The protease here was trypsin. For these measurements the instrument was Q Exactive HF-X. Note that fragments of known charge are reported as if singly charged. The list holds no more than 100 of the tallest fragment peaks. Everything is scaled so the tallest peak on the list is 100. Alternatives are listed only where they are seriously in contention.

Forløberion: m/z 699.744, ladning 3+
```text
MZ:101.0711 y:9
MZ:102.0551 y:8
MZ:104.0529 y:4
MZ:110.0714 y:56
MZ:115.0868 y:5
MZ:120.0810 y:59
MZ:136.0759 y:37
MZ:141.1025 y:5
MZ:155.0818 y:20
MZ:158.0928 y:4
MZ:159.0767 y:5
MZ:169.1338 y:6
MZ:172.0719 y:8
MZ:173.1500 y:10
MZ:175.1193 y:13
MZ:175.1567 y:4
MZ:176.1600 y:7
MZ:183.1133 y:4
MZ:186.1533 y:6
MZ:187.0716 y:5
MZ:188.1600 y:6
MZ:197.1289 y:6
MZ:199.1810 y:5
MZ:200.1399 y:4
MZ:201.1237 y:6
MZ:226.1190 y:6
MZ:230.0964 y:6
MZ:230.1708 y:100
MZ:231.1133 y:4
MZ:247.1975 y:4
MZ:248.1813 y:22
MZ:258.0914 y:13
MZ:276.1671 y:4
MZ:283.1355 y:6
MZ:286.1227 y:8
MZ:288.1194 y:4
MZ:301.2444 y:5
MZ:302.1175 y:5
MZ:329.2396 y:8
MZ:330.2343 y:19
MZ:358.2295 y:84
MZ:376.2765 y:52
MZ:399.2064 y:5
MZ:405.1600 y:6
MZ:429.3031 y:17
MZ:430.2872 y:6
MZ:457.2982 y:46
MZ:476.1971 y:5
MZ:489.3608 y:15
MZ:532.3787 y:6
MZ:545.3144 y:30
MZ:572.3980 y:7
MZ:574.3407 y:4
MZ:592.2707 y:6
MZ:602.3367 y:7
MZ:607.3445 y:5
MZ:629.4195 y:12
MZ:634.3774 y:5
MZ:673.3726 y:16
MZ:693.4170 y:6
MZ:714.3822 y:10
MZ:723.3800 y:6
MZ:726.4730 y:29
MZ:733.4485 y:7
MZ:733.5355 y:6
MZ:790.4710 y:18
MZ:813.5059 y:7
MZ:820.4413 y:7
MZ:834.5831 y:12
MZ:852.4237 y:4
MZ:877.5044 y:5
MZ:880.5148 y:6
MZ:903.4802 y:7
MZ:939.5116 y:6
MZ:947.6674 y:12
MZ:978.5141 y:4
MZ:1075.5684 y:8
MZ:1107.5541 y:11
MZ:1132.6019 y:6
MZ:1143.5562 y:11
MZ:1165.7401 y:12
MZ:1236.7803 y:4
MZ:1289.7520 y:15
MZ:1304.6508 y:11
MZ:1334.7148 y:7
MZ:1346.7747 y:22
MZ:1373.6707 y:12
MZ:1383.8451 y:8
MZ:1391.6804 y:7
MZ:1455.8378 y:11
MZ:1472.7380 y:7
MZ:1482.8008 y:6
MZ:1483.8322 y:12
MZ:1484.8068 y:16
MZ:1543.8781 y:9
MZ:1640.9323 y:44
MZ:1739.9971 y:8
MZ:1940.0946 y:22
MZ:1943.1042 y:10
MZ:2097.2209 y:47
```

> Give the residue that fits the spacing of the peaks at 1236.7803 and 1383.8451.
A residue mass of 147.0684, that of phenylalanine (F), matches the observed gap of 147.0648.

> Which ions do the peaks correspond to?
230.1708	cleaved tag
358.2295	b1
120.0810	immonium F
376.2765	y1
2097.2209	precursor
457.2982	b2
1640.9323	y10
330.2343	a1
429.3031	a2
1165.7401	y6
947.6674	y4
834.5831	y3
714.3822	b4
101.0711	immonium Q
1543.8781	y9
1739.9971	y11
1383.8451	y8
572.3980	internal LTK(tmt)
405.1600	internal PC(cam)F
733.5355	y2
476.1971	internal PC(cam)FA
1236.7803	y7
104.0529	immonium M

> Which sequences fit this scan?
(tmt)-QVPC(cam)FASMLTK(tmt)K(tmt)
Estimated confidence: 99%
Could also be: none close

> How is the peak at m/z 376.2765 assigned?
The annotation at m/z 376.2765 is y1, which stands for the last residue (K), charge 1+.

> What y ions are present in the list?
y1, y2, y3, y4, y6, y7, y8, y9, y10 and y11.

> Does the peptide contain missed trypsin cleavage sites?
The enzyme failed to cut after K11, giving a count of 1.

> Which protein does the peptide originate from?
Caspase-6 (CASP6, P55212), residues 274 to 285.